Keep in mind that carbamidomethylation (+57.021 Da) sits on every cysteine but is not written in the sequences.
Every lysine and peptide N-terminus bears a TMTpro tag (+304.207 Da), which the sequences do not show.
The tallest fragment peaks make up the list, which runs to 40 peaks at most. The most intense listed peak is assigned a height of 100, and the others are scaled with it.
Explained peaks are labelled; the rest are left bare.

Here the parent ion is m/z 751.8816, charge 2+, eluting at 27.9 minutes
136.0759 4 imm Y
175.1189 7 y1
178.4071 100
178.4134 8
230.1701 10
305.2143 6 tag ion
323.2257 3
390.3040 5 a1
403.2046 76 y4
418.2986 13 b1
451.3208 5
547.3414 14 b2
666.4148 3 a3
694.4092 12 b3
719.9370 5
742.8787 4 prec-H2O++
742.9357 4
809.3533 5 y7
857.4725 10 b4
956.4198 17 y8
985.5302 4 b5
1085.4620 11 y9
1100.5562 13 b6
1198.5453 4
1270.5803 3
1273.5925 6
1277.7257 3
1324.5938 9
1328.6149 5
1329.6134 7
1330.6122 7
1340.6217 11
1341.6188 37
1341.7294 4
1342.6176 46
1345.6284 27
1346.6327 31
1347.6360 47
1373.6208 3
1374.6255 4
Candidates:
1. LEFYQDGNGR, probability 0.99
Mass error: +0.0 ppm | Share of listed intensity explained: 34% | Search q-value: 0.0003 | Measured neutral mass: 1501.749 Da

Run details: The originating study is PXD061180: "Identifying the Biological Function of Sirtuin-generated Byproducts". Sampled organism(s): Homo sapiens. Recorded for this sample: strain: HCT116; material: cell lysate; extract: soluble fraction after 48-58 °C heat gradient; multiplexed treatments: water control, O-acetyl-ADP-ribose, ADP-ribose, nicotinamide, NAD, AMP (1 mM each). Digestion of the proteins employed trypsin. Mass spectrometer: Orbitrap Fusion Lumos. Fragmentation method: HCD.